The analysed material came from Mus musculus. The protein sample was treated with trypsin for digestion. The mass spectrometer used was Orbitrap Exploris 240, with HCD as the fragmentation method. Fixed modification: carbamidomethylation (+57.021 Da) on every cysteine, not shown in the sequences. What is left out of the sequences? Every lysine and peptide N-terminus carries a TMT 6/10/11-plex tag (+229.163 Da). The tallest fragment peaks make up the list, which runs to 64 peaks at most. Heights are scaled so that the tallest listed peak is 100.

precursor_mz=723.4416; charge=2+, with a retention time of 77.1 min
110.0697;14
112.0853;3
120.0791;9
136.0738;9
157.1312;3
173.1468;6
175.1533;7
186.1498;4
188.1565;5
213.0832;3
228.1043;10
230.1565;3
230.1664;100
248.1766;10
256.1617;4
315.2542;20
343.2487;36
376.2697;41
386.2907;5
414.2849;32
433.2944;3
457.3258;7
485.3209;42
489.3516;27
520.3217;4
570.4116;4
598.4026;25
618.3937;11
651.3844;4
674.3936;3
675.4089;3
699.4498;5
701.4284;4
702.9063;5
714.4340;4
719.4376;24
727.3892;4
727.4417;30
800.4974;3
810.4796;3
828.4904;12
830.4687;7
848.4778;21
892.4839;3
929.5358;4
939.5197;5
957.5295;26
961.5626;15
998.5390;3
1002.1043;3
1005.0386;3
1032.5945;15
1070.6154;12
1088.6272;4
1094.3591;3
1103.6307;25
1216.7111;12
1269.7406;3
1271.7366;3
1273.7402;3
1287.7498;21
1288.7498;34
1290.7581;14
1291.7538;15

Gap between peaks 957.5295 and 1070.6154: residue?
Difference 113.0859, in line with leucine or isoleucine (L/I) (residue mass 113.0841).

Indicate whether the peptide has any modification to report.
No modification to report.

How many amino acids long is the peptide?
Residue count: 9.

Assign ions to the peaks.
230.1664 (tag ion) | 256.1617 (int(AAL)) | 315.2542 (a1) | 343.2487 (b1) | 376.2697 (y1) | 386.2907 (a2) | 414.2849 (b2) | 457.3258 (a3) | 485.3209 (b3) | 489.3516 (y2) | 570.4116 (a4) | 598.4026 (b4) | 618.3937 (y3) | 699.4498 (a5) | 701.4284 (y4-H2O) | 714.4340 (precursor-H2O(2+)) | 719.4376 (y4) | 727.4417 (b5) | 800.4974 (a6) | 810.4796 (b6-H2O) | 828.4904 (b6) | 830.4687 (y5-H2O) | 848.4778 (y5) | 929.5358 (a7) | 939.5197 (b7-H2O) | 957.5295 (b7) | 961.5626 (y6) | 1032.5945 (y7) | 1070.6154 (b8) | 1103.6307 (y8)

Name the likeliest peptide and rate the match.
LAALETELK (confident, 99%)

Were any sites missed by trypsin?
It has none.